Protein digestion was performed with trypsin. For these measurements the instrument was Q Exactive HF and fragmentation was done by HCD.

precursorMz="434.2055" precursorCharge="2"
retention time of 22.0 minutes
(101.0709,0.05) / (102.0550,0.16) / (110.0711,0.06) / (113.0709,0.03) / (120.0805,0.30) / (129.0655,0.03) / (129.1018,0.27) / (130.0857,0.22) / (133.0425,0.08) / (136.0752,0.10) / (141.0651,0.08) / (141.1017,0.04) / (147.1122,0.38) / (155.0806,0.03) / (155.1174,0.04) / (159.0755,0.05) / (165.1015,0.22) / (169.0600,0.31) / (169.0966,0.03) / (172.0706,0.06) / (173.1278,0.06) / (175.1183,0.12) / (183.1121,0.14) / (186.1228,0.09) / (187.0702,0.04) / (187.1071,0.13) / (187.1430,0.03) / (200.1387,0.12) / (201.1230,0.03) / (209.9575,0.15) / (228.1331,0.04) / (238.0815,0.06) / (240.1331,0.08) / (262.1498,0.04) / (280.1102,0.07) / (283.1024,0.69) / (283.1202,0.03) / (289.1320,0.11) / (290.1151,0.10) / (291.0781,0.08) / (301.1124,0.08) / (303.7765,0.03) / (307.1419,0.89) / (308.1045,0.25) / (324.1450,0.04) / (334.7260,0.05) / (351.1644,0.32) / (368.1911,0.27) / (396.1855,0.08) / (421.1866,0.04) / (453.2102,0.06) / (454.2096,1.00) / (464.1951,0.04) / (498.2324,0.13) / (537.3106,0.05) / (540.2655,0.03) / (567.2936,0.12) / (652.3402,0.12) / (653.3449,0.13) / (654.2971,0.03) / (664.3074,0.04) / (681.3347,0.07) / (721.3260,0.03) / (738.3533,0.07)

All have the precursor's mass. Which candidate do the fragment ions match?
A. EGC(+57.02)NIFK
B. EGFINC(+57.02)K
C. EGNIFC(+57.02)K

Pick C, EGNIFC(+57.02)K. Matched b and y ions stand at 4 for A, 6 for B and 8 for C.

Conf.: firm, 99%
Fragment matches: 147.1122 is y1; 307.1419 is y2; 454.2096 is y3; 567.2936 is y4; 681.3347 is y5; 738.3533 is y6; 187.0702 is b2; 301.1124 is b3; 129.1018 is y1-H2O; 130.0857 is y1-NH3; 289.1320 is y2-H2O; 290.1151 is y2-NH3; 664.3074 is y5-NH3; 721.3260 is y6-NH3; 169.0600 is b2-H2O; 283.1024 is b3-H2O; 396.1855 is b4-H2O; 102.0550 is a1; 159.0755 is a2; 172.0706 is internal GN; 200.1387 is internal NI-CO; 228.1331 is internal NI; 280.1102 is internal FC(+57.02)-CO; 308.1045 is internal FC(+57.02); 421.1866 is internal IFC(+57.02); 120.0805 is imm(F); 133.0425 is imm(C(cam))